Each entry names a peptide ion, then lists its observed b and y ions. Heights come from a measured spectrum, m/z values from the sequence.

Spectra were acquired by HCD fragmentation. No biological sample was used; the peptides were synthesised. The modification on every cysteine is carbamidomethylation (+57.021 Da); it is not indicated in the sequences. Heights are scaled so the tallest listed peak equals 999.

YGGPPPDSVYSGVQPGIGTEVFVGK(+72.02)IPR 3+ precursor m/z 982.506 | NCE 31
175.12[185] = y1+
221.09[27] = b2+
272.17[743] = y2+
278.11[41] = b3+
371.23[70] = y6++
375.17[48] = b4+
385.26[287] = y3+
444.77[10] = y7++
472.22[107] = b5+
494.30[69] = y8++
569.27[24] = b6+
585.37[136] = y4+
642.39[999] = y5+
684.30[103] = b7+
741.46[538] = y6+
771.33[65] = b8+
771.44[479] = y14++
870.40[170] = b9+
888.53[823] = y7+
913.51[9] = y17++
987.60[481] = y8+
1033.46[143] = b10+
1116.64[275] = y9+
1120.49[54] = b11+
1177.52[135] = b12+
1217.69[131] = y10+
1237.65[12] = y23++
1274.71[778] = y11+
1276.58[183] = b13+
1281.13[18] = b25++
1337.67[38] = b26++
1387.79[50] = y12+
1404.64[316] = b14+
1444.82[45] = y13+
1501.70[4] = b15+
1541.87[330] = y14+
1558.72[33] = b16+
1671.80[25] = b17+
1728.82[22] = b18+

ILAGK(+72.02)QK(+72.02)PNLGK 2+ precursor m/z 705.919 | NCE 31
147.11[143] = y1+
204.13[561] = y2+
227.18[698] = b2+
298.21[93] = b3+
317.22[180] = y3+
342.21[11] = b6++
355.23[31] = b4+
428.75[26] = y7++
431.26[54] = y4+
442.27[166] = b7++
528.31[999] = y5+
528.81[111] = y8++
547.81[3] = b9++
555.35[51] = b5+
557.32[103] = y9++
592.84[108] = y10++
604.36[2] = b10++
649.38[72] = y11++
683.41[46] = b6+
728.43[347] = y6+
856.49[225] = y7+
883.52[79] = b7+
1056.60[72] = y8+
1094.62[14] = b9+
1113.63[355] = y9+
1184.66[421] = y10+
1207.70[7] = b10+
1264.73[1] = b11+
1297.75[47] = y11+

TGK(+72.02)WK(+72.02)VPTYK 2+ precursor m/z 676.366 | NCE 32
147.11[148] = y1+
159.08[167] = b2+
310.18[159] = y2+
359.19[659] = b3+
373.20[12] = b5++
404.23[1] = y6++
411.22[73] = y3+
471.26[18] = b7++
497.27[44] = y7++
508.28[999] = y4+
545.27[75] = b4+
597.33[157] = y8++
607.34[311] = y5+
625.84[18] = y9++
745.39[72] = b5+
807.46[310] = y6+
844.46[36] = b6+
993.54[377] = y7+
1042.56[2] = b8+
1193.66[17] = y8+
1250.68[9] = y9+

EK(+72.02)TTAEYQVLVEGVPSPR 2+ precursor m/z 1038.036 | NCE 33
175.12[268] = y1+
272.17[168] = y2+
330.17[337] = b2+
431.21[187] = b3+
456.26[999] = y4+
555.32[100] = y5+
603.30[55] = b5+
612.35[531] = y6+
732.34[61] = b6+
741.39[641] = y7+
840.46[474] = y8+
895.40[39] = b7+
953.54[682] = y9+
973.52[37] = y17++
1052.61[518] = y10+
1180.67[520] = y11+
1343.73[675] = y12+
1472.77[469] = y13+
1543.81[250] = y14+
1644.86[200] = y15+
1745.91[214] = y16+

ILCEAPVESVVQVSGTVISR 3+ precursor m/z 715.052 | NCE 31
175.12[170] = y1+
227.18[184] = b2+
262.15[140] = y2+
288.18[26] = y5++
375.24[92] = y3+
387.21[35] = b3+
474.30[68] = y4+
516.25[87] = b4+
523.30[15] = y10++
575.35[124] = y5+
587.29[179] = b5+
632.37[356] = y6+
684.34[34] = b6+
719.40[999] = y7+
730.41[12] = y14++
783.41[140] = b7+
818.47[528] = y8+
912.45[65] = b8+
946.53[719] = y9+
999.48[101] = b9+
1045.60[212] = y10+
1098.55[34] = b10+
1197.62[5] = b11+
1231.70[11] = y12+
1325.68[4] = b12+
1360.74[6] = y13+

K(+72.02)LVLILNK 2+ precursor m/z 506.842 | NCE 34
147.11[300] = y1+
244.17[41] = y4++
261.16[596] = y2+
314.21[520] = b2+
374.24[633] = y3+
413.28[593] = b3+
487.32[316] = y4+
526.36[178] = b4+
600.41[375] = y5+
639.44[118] = b5+
699.48[999] = y6+
812.56[228] = y7+

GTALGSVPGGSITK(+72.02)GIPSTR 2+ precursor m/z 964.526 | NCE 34
159.08[13] = b2+
175.12[59] = y1+
230.11[30] = b3+
343.20[14] = b4+
460.25[189] = y4+
487.25[17] = b6+
573.34[15] = y5+
586.32[12] = b7+
630.36[57] = y6+
671.87[60] = y13++
830.47[22] = y7+
931.52[49] = y8+
1044.60[18] = y9+
1188.66[21] = y11+
1245.68[44] = y12+
1342.73[999] = y13+
1441.80[29] = y14+
1528.83[32] = y15+
1585.85[60] = y16+

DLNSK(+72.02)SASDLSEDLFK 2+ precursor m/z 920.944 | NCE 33
147.11[350] = y1+
229.12[415] = b2+
294.18[285] = y2+
343.16[213] = b3+
407.27[179] = y3+
430.19[151] = b4+
522.29[245] = y4+
651.33[144] = y5+
738.37[231] = y6+
851.45[242] = y7+
966.48[207] = y8+
1053.51[437] = y9+
1124.55[416] = y10+
1211.58[999] = y11+
1411.70[214] = y12+
1498.73[191] = y13+

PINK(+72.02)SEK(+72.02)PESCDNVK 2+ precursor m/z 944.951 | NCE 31
147.11[404] = y1+
211.14[556] = b2+
246.18[119] = y2+
325.19[999] = b3+
360.22[479] = y3+
475.25[98] = y4+
525.30[919] = b4+
574.77[46] = y9++
584.30[18] = b9++
612.34[270] = b5+
707.83[6] = b11++
741.38[364] = b6+
839.88[75] = y13++
941.49[657] = b7+
1167.59[75] = b9+
1254.62[29] = b10+
1678.76[8] = y13+
1791.84[6] = y14+

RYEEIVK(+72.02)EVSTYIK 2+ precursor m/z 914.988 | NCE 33
147.11[431] = y1+
260.20[383] = y2+
320.17[20] = b2+
423.26[244] = y3+
449.21[81] = b3+
495.77[402] = b7++
524.31[138] = y4+
560.29[475] = b8++
578.26[166] = b4+
609.82[196] = b9++
611.34[213] = y5+
653.34[82] = b10++
691.34[256] = b5+
703.86[6] = b11++
710.41[105] = y6+
790.41[662] = b6+
839.45[81] = y7+
990.53[456] = b7+
1039.57[69] = y8+
1119.57[999] = b8+
1138.64[38] = y9+
1218.64[352] = b9+
1251.72[22] = y10+
1305.67[206] = b10+
1380.76[21] = y11+
1406.72[415] = b11+
1509.80[7] = y12+
1569.78[550] = b12+
1672.87[12] = y13+
1682.86[209] = b13+

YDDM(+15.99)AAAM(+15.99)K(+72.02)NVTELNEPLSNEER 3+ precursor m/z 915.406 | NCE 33
175.12[999] = y1+
279.10[272] = b2+
304.16[274] = y2+
394.12[444] = b3+
634.28[701] = y5+
747.36[612] = y6+